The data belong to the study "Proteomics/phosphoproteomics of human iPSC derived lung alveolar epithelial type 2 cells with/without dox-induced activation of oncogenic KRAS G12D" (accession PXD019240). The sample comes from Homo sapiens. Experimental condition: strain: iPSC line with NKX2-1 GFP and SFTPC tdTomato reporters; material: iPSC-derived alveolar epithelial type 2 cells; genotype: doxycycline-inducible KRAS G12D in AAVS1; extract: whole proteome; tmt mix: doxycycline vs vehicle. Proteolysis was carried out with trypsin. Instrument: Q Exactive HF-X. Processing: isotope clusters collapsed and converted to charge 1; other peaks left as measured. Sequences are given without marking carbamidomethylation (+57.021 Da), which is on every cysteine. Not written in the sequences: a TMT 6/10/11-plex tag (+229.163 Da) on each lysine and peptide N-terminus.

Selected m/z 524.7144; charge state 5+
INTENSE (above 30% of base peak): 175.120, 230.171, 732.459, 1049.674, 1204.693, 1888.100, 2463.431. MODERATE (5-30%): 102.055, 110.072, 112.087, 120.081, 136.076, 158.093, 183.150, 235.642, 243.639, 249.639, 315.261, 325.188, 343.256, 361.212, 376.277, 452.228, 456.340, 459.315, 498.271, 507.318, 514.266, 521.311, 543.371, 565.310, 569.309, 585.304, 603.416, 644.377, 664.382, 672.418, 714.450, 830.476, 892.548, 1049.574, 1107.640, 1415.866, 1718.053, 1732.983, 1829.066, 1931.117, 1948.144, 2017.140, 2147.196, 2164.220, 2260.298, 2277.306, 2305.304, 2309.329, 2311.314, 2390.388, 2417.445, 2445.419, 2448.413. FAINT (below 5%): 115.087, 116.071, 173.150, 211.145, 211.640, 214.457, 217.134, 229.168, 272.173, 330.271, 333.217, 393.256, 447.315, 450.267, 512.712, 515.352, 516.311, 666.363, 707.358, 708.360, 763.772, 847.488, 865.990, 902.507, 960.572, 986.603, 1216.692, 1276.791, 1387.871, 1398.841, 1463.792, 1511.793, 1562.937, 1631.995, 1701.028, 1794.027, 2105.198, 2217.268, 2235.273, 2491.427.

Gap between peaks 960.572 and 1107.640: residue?
Subtraction gives 147.068, which matches the residue mass of phenylalanine (F) (147.068).

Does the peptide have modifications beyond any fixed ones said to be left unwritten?
Nope.

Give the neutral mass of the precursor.
Neutral mass = 5 × (m/z − 1.00728) = 2618.536 Da.

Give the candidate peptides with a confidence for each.
1) LLSETEKRPFIDEAKR (prob. 0.99)

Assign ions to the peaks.
immonium E: 102.055
immonium R-NH3: 112.087
immonium F: 120.081
y1-NH3: 158.093
y1: 175.120
intact tag: 230.171
a1: 315.261
b1: 343.256
b2: 456.340
y2-NH3: 515.352
precursor-NH3⁵⁺: 521.311
b3: 543.371
y3: 603.416
b4: 672.418
y4-H2O: 714.450
y4: 732.459
y5: 847.488
b6: 902.507
y6: 960.572
y7: 1107.640
y8: 1204.693
a8: 1387.871
b8-NH3: 1398.841
b8: 1415.866
y10-NH3: 1701.028
y10: 1718.053
b12: 1888.100
y12-NH3: 1931.117
y12: 1948.144
b13: 2017.140
y14-NH3: 2147.196
y14: 2164.220
y15: 2277.306